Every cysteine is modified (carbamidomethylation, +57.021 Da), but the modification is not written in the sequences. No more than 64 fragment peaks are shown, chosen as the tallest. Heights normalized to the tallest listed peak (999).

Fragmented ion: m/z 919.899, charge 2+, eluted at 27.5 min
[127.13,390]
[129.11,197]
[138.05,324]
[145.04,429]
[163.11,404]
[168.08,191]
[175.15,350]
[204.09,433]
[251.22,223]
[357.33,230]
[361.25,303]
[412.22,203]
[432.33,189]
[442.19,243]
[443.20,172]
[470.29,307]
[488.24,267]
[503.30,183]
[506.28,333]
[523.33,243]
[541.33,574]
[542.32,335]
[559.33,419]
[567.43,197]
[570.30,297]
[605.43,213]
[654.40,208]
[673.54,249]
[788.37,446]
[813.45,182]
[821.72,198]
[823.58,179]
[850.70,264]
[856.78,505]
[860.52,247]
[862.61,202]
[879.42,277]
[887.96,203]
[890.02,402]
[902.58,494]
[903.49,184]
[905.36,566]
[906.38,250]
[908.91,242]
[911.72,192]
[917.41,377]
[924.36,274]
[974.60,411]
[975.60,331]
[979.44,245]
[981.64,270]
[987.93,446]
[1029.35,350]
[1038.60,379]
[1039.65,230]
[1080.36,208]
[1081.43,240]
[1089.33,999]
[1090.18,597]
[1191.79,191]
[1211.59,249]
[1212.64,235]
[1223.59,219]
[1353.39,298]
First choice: AGDGSLDNAGGPSAVM(ox)EM(ox)K, 0.90
Modifications: oxidation on M16 and oxidation on M18
Chemical formula: C72H119N21O31S2
Theoretical neutral mass: 1837.7822 Da
Intensity explained: 12%
Observed mass: 1837.783 Da
Stretches of unproven order: A1-G2, D3-D7, N8-A9, P12-V15, M16-K19
Peak annotations:
| m/z | ion |
|---|---|
| 570.30 | y4 |
| 924.36 | y8 |
| 981.64 | y9 +G |
| 1038.60 | y10 +G |
| 1223.59 | y12 +NA |
| 129.11 | b2 +AG |
| 1081.43 | b13-H2O |
| 911.72 | precursor-NH3++ |
| 1039.65 | y10 M+1 |

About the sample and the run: The sample material stems from Toxoplasma gondii. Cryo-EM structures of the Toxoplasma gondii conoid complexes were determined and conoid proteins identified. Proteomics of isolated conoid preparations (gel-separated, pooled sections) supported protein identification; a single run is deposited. Cleavage enzyme: trypsin. The instrument used was Orbitrap Eclipse. MS2 resolution: low (0.5 m/z tolerance).